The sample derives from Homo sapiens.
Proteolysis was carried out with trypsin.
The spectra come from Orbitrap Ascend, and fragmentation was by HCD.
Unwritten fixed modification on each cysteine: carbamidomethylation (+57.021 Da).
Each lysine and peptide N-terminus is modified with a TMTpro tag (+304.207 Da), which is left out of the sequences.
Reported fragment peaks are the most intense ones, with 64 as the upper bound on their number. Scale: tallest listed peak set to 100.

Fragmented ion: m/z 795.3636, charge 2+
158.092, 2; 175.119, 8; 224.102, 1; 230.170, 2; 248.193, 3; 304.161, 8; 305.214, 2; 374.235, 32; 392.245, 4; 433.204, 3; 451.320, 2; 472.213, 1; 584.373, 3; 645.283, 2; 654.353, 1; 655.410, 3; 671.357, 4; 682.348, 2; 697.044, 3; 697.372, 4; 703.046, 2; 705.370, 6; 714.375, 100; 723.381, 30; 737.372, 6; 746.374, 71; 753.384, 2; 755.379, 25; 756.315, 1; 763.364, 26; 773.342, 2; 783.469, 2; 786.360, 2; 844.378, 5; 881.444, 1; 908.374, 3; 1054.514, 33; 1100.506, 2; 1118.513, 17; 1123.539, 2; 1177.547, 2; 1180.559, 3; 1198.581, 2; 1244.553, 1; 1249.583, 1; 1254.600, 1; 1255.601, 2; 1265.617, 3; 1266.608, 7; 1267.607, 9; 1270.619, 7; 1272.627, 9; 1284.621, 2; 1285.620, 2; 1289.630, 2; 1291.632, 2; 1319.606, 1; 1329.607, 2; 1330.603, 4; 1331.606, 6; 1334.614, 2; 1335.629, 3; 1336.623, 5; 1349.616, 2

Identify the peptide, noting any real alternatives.
S[Phospho]PLAQM[Oxidation]EEER [very high]

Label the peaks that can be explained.
746.374 → precursor-H3PO4 2+
1054.514 → y9-CH4SO
763.364 → precursor-CH4SO 2+
1118.513 → y9
304.161 → y2
175.119 → y1
844.378 → y7-CH4SO
655.410 → b4-H3PO4
433.204 → y3
908.374 → y7
584.373 → b3-H3PO4
753.384 → b4
783.469 → b5-H3PO4
682.348 → b3
786.360 → precursor-H2O 2+
773.342 → y6-CH4SO
305.214 → tag ion
158.092 → y1-NH3
645.283 → y5-CH4SO
1100.506 → y9-H2O
654.353 → a3
881.444 → b5
472.213 → b1

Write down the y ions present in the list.
y1, y2, y3, y7 and y9.

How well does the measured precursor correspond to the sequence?
The calculated m/z comes out at 795.3637, for an error of -0.1 ppm.

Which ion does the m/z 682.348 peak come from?
Assignment for m/z 682.348: b3, i.e. the first 3 residues (SPL), charge 1+.

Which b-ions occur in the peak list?
b1, b3, b4 and b5.